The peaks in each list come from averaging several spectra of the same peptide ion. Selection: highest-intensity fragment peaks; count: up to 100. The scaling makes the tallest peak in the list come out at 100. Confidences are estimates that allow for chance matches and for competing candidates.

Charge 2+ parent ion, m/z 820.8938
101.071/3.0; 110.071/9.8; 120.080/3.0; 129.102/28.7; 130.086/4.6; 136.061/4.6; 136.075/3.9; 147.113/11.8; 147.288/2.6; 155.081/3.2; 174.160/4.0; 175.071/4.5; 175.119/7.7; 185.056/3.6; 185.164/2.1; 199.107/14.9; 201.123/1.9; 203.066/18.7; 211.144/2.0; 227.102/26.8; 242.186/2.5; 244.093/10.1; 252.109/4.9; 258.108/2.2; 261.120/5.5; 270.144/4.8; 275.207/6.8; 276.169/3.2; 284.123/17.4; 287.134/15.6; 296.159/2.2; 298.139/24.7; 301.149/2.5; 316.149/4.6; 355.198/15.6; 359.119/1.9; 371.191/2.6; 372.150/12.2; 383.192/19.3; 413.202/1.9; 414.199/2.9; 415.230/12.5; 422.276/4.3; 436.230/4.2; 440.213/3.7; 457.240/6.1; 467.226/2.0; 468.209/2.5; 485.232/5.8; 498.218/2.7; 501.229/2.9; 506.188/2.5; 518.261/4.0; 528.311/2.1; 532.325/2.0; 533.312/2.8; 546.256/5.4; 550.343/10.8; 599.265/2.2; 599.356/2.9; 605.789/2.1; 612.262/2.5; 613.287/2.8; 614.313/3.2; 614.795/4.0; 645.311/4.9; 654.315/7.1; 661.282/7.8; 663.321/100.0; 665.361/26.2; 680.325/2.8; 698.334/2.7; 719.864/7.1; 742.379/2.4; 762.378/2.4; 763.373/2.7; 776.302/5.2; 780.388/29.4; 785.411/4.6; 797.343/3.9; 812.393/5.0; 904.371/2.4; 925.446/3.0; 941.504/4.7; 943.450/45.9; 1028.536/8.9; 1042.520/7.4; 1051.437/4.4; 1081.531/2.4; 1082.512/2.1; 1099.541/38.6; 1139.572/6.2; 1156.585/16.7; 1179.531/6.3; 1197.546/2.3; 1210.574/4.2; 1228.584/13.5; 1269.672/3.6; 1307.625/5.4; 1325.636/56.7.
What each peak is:
m/z 147.11: y1 +K
m/z 275.21: y2 +K
m/z 422.28: y3 +F
m/z 665.36: y5 +DQ
m/z 780.39: y6 +N[Deamidated]
m/z 943.45: y7 +Y
m/z 1042.52: y8 +V
m/z 1099.54: y9 +G
m/z 1228.58: y10 +E
m/z 614.80: y10 2+
m/z 1325.64: y11 +P
m/z 663.32: y11 2+
m/z 719.86: y12 2+ +L
m/z 763.37: y13 2+ +S
m/z 203.07: b2 +DS
m/z 316.15: b3 +L
m/z 413.20: b4 +P
m/z 599.27: b6 +EG
m/z 698.33: b7 +V
m/z 129.10: y1-H2O
m/z 130.09: y1-NH3
m/z 532.33: y4-H2O
m/z 533.31: y4-NH3
m/z 762.38: y6-H2O
m/z 925.45: y7-H2O
m/z 1081.53: y9-H2O
m/z 1082.51: y9-NH3
m/z 1210.57: y10-H2O
m/z 605.79: y10-H2O 2+
m/z 1307.63: y11-H2O
m/z 654.32: y11-H2O 2+
m/z 185.06: b2-H2O
m/z 298.14: b3-H2O
m/z 680.33: b7-H2O
m/z 175.07: a2
m/z 199.11: int PE-CO
m/z 201.12: int SL
m/z 211.14: int LP
m/z 227.10: int PE
m/z 244.09: int DQ
m/z 276.17: int FK
m/z 284.12: int PEG
m/z 359.12: int N[Deamidated]DQ
m/z 383.19: int PEGV
m/z 506.19: int N[Deamidated]DQF
m/z 546.26: int PEGVY
m/z 661.28: int PEGVYN[Deamidated]
m/z 101.07: immonium Q
m/z 120.08: immonium F
m/z 136.08: immonium Y
Ranked matches:
  DSLPEGVYN[Deamidated]DQFKK 0.99
Formula: C73H109N17O26
Calculated monoisotopic mass: 1639.7730 Da
Bond coverage: 12 of 13
Organism: Escherichia coli
Residues whose order the peaks leave open: D10-Q11

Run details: Organism: Escherichia coli. Fragmented by HCD.